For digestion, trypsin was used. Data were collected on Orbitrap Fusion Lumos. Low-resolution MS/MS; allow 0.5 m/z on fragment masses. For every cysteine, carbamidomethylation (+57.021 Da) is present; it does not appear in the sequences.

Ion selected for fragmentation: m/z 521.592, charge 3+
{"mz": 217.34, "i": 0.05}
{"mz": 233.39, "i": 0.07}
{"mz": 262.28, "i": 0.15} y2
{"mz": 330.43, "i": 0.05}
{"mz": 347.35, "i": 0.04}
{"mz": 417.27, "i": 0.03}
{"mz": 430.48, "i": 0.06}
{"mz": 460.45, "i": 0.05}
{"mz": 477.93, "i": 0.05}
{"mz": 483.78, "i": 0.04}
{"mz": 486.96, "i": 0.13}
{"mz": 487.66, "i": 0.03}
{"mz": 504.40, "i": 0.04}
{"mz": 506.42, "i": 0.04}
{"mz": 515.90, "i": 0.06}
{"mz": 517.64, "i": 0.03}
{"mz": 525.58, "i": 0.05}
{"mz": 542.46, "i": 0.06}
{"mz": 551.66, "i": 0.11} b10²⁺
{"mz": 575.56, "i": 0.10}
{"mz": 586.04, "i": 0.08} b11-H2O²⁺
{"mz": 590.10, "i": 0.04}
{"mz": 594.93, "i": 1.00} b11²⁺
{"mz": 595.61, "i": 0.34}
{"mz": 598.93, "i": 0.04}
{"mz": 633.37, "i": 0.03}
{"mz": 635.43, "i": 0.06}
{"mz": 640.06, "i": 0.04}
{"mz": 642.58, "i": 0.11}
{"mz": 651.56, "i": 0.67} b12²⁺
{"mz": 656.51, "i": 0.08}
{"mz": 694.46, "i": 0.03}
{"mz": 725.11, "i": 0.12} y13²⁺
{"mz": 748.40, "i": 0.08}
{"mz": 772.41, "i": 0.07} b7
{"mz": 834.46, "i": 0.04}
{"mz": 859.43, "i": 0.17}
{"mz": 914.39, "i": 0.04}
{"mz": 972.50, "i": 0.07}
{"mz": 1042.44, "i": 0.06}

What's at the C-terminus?
Arginine, i.e. R.

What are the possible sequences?
LM(ox)HSSSLNNTSISR - 0.85

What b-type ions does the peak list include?
b7, b10, b11 and b12.

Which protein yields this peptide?
Phosphodiesterase (PDE4B, A0ABM5G897), residues 313 to 326.

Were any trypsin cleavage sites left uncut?
There are none.